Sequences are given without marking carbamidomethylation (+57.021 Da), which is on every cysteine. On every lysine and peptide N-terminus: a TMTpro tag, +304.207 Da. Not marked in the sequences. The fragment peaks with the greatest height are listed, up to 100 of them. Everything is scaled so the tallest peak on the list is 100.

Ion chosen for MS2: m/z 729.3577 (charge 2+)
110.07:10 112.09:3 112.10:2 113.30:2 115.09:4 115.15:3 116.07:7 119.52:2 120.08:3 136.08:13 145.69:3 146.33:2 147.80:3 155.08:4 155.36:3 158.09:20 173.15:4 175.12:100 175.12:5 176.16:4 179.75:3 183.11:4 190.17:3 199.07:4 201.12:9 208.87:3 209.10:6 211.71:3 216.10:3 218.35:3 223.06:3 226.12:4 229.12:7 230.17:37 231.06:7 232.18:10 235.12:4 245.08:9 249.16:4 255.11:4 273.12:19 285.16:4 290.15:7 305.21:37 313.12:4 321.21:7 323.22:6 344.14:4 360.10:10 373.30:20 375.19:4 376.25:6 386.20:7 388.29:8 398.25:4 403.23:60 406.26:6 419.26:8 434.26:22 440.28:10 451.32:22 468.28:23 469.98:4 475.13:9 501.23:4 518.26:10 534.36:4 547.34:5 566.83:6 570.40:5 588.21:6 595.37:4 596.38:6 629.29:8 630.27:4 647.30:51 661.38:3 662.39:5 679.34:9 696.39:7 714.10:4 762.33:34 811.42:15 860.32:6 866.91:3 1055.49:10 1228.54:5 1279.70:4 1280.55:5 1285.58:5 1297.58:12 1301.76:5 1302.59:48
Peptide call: YIDDEDLDR [very strong]
PTMs: only the fixed ones | Formula: C56[13C]7H97N13[15N]2O24 | Matched intensity: 54% | Bonds covered: 7 of 8 | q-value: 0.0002 | Source protein: BUD13 homolog (Bud13, Q8R149) | Location: 543-551 | Measured neutral mass: 1456.701 Da | Order not fixed by the main ion series: I2-D3
Annotated peaks:
175.12: y1
290.15: y2
403.23: y3
518.26: y4
647.30: y5
762.33: y6
468.28: b1
696.39: b3
811.42: b4
1055.49: b6
158.09: y1-NH3
273.12: y2-NH3
386.20: y3-NH3
501.23: y4-NH3
629.29: y5-H2O
630.27: y5-NH3
860.32: y7-NH3
440.28: a1
201.12: internal-ID-CO
229.12: internal-ID
231.06: internal-DD
245.08: internal-DE
344.14: internal-IDD
360.10: internal-DDE
475.13: internal-DDED
112.09: immonium R-NH3
136.08: immonium Y
305.21: whole tag

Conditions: The sample material stems from Mus musculus. Digestion protease: trypsin. Analysis was carried out on Orbitrap Fusion Lumos.